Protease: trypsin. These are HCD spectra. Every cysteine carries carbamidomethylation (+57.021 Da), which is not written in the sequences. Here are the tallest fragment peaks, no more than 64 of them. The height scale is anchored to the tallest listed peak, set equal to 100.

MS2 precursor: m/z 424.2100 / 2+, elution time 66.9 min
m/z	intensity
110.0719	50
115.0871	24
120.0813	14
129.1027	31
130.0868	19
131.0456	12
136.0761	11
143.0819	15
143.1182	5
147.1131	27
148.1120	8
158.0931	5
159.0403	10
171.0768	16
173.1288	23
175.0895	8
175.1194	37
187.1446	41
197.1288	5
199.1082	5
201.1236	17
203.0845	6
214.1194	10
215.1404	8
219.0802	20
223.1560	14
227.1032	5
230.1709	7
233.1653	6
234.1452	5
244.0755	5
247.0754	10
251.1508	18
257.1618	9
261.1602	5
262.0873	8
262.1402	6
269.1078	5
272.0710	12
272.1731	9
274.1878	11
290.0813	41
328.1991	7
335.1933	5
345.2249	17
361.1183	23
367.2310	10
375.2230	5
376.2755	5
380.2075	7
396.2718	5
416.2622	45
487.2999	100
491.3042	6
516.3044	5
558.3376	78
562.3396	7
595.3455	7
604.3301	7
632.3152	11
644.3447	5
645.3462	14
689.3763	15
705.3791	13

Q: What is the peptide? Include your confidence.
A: [+43.0058]-DMAAAAVR
Certainty: 0.99

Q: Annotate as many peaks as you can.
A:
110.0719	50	n/a
115.0871	24	internal AA-CO
120.0813	14	n/a
129.1027	31	n/a
130.0868	19	n/a
131.0456	12	a1
136.0761	11	n/a
143.0819	15	internal AA
143.1182	5	n/a
147.1131	27	n/a
148.1120	8	n/a
158.0931	5	y1-NH3
159.0403	10	b1
171.0768	16	n/a
173.1288	23	n/a
175.0895	8	internal MA-CO
175.1194	37	y1
187.1446	41	n/a
197.1288	5	n/a
199.1082	5	n/a
201.1236	17	n/a
203.0845	6	internal MA
214.1194	10	internal AAA
215.1404	8	n/a
219.0802	20	n/a
223.1560	14	n/a
227.1032	5	n/a
230.1709	7	n/a
233.1653	6	n/a
234.1452	5	n/a
244.0755	5	n/a
247.0754	10	n/a
251.1508	18	n/a
257.1618	9	y2-NH3
261.1602	5	n/a
262.0873	8	a2
262.1402	6	n/a
269.1078	5	n/a
272.0710	12	b2-H2O
272.1731	9	n/a
274.1878	11	y2
290.0813	41	b2
328.1991	7	y3-NH3
335.1933	5	n/a
345.2249	17	y3
361.1183	23	b3
367.2310	10	n/a
375.2230	5	n/a
376.2755	5	n/a
380.2075	7	n/a
396.2718	5	n/a
416.2622	45	y4
487.2999	100	y5
491.3042	6	n/a
516.3044	5	n/a
558.3376	78	y6
562.3396	7	n/a
595.3455	7	n/a
604.3301	7	n/a
632.3152	11	n/a
644.3447	5	n/a
645.3462	14	n/a
689.3763	15	y7
705.3791	13	n/a

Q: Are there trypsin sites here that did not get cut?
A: The peptide contains none.